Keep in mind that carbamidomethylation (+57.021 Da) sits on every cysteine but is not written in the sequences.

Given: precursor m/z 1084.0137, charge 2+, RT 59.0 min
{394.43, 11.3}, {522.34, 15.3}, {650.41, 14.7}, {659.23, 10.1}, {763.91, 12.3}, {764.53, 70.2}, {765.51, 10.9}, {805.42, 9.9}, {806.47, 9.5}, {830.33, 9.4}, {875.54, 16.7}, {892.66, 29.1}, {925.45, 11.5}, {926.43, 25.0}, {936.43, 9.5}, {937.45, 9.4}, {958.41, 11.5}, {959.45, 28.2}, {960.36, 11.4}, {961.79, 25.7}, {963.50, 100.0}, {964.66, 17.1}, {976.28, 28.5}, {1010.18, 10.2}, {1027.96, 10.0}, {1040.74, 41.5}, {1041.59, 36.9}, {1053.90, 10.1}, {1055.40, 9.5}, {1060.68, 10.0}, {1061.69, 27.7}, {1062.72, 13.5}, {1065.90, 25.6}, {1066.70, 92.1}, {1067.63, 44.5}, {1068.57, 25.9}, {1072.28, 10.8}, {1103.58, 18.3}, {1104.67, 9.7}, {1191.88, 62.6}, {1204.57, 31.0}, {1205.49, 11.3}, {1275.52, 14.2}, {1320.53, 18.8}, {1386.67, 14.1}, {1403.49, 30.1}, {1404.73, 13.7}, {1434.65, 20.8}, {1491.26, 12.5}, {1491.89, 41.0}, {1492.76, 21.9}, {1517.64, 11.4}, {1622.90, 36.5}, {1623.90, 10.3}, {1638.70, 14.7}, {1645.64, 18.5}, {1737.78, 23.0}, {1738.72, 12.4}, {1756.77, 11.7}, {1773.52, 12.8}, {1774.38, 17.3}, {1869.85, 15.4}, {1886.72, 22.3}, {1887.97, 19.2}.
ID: NMALDMGNEIDAQNQQIQK(+6.02), confident
Chemical formula: C81[13C]6H145N27O33S2
Theoretical neutral mass: 2166.0141 Da
Matched intensity: 60%
Protein match: Synaptosomal-associated protein 23 (Snap23, O09044)
Protein positions: 167-185
Species: Mus musculus
Measured neutral mass: 2166.013 Da
Peaks accounted for:
mz,ion
963.50,y8
764.53,y6
1191.88,y10
1491.89,y13
1622.90,y14
1204.57,b11
1403.49,b13
892.66,y7
976.28,b9
959.45,b9-17
961.79,y17^2+
1737.78,y15
1886.72,b17
1492.76,y13 M+1
1434.65,y12
1320.53,y11
1645.64,b15
964.66,y8 M+1
875.54,y7-17
1869.85,b17-17
522.34,y4
650.41,y5
1275.52,b12
1386.67,b13-17
1738.72,y15 M+1
1756.77,b16-17
958.41,b9-18
960.36,b9-17 M+1
1517.64,b14
394.43,y3
1205.49,b11 M+1
765.51,y6 M+1
1072.28,b10-17
1623.90,y14 M+1
659.23,b6-17
830.33,b8-17

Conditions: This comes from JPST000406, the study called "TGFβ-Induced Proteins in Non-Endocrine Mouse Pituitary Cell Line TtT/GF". Sample from Mus musculus. The sample: strain: TtT/GF; material: cultured cells; silac mix: vehicle (light) and SB431542 TGFβ receptor I inhibitor (heavy); fraction: fraction 2. Protease: trypsin. MS/MS acquired on LTQ Orbitrap. Expect fragment mass errors of up to 0.5 m/z.